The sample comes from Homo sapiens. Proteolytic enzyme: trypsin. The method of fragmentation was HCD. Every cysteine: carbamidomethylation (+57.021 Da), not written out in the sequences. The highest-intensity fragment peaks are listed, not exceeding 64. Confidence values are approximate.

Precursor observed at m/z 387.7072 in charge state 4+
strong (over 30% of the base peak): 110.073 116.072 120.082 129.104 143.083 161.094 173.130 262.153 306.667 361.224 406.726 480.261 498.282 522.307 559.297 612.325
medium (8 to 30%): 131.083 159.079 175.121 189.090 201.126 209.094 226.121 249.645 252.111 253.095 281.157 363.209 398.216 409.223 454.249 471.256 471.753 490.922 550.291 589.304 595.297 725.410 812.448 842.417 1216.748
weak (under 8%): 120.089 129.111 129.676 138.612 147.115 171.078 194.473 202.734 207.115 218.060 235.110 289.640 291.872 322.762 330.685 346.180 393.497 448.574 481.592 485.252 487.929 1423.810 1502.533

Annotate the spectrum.
y1 +R (175.12), y2 +S (262.15), y3 +V (361.22), y4 +H (498.28), y4²⁺ (249.65), y5 +N (612.33), y5²⁺ (306.67), y6 +I (725.41), y6²⁺ (363.21), y7 +S (812.45), y7²⁺ (406.73), y8²⁺ +F (480.26), y10²⁺ +SA (559.30), b2 +ST (189.09), b6 (589.30), y5-NH3 (595.30), y7-NH3²⁺ (398.22), y8-H2O²⁺ (471.26), y8-NH3²⁺ (471.75), y10-H2O²⁺ (550.29), b2-H2O (171.08), b4-H2O²⁺ (207.12), a2 (161.09), internal SA-CO (131.08), internal SA (159.08), internal SI-CO (173.13), internal SI (201.13), internal FS (235.11), internal NH (252.11), imm H (110.07), imm F (120.08)

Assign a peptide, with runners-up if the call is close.
STNKSAFSINHVSR, probability 99%

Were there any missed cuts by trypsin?
1 skipped, after K4.